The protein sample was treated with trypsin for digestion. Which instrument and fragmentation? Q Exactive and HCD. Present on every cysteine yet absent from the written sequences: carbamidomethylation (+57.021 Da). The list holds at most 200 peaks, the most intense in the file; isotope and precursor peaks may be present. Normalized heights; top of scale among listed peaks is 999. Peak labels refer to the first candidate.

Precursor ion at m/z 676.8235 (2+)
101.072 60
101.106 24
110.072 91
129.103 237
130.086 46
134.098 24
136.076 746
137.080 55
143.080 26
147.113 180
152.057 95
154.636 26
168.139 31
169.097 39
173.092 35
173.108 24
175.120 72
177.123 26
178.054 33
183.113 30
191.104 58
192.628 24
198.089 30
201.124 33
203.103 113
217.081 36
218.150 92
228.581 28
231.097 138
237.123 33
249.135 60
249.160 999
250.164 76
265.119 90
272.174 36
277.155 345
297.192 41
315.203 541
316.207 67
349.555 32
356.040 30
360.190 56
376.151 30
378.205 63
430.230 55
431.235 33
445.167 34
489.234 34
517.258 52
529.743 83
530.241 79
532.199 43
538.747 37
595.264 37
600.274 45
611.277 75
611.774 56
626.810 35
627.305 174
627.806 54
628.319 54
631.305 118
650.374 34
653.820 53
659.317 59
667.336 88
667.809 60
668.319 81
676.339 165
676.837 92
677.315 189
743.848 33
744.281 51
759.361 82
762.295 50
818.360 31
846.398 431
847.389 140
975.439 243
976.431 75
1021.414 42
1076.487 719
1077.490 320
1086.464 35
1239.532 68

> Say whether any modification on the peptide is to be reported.
The answer is no.

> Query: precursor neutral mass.
A neutral mass of 1351.632 Da follows from (m/z − 1.00728) × 2.

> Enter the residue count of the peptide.
12 residues long.

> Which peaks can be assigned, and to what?
mz,ion
147.11,y1 +K
218.15,y2 +A
315.20,y3 +P
430.23,y4 +D
517.26,y5 +S
631.31,y6 +N
759.36,y7 +Q
846.40,y8 +S
975.44,y9 +E
1076.49,y10 +T
538.75,y10^2
277.16,b2 +LY
378.21,b3 +T
129.10,y1-H2O
130.09,y1-NH3
201.12,y2-NH3
297.19,y3-H2O
529.74,y10-H2O^2
611.28,y11-H2O^2
360.19,b3-H2O
489.23,b4-H2O
1021.41,b9-NH3
249.16,a2
667.81,precursor-H2O^2
169.10,int(PA)
203.10,int(TE-CO)
217.08,int(ES)
231.10,int(TE)
237.12,int(YT-CO)
265.12,int(YT)
445.17,int(QNSD)
101.07,immonium Q
101.11,immonium K
136.08,immonium Y
137.08,immonium Y 13C
250.16,a2 13C
316.21,y3 13C
431.24,y4 13C
530.24,y10-H2O^2 13C
611.77,y11-H2O^2 13C
1077.49,y10 13C

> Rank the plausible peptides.
LYTESQNSDPAK
Confidence: almost certain, 99%

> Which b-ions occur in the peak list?
b2 and b3.

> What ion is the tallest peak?
The peak at m/z 249.160 is the ion a2, which here means the first 2 residues (LY), charge 1+, minus CO.

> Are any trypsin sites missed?
Missed sites: 0.

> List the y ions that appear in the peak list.
y1, y2, y3, y4, y5, y6, y7, y8, y9 and y10.